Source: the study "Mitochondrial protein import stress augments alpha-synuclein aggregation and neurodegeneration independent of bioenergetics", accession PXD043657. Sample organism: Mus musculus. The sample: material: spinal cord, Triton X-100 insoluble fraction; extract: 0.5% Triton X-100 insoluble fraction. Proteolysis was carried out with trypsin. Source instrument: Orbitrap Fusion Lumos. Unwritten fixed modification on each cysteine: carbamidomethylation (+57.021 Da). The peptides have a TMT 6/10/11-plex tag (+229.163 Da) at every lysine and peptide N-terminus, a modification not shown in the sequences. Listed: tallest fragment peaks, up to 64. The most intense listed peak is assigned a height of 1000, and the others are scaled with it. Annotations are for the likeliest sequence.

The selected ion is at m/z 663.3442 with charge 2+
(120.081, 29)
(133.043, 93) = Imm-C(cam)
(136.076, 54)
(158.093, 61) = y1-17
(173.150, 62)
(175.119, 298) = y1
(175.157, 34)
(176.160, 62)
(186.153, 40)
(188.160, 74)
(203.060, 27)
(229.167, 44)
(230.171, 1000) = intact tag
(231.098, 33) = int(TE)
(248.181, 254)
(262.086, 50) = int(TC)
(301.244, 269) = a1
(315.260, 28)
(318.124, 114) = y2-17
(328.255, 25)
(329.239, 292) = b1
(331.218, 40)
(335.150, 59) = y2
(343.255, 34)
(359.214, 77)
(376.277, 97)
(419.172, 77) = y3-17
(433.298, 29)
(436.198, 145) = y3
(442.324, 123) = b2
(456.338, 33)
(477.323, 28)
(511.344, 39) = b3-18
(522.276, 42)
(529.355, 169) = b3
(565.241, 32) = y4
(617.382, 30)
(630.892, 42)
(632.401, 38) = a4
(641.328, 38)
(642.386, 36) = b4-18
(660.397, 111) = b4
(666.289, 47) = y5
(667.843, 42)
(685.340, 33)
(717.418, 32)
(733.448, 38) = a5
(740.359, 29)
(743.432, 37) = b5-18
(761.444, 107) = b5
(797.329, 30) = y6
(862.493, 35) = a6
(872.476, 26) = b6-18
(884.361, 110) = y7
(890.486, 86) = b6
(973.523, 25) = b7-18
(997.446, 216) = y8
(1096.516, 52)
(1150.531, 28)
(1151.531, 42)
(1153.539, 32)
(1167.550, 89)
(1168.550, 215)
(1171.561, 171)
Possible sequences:
* VLSMTETCR (prob. 99%)
Chemical formula: C51[13C]4H97N14[15N]O18S2
Precursor mass error: +4.3 ppm
Explained intensity: 66%
Neutral mass: 1324.674 Da
Order taken from the database: none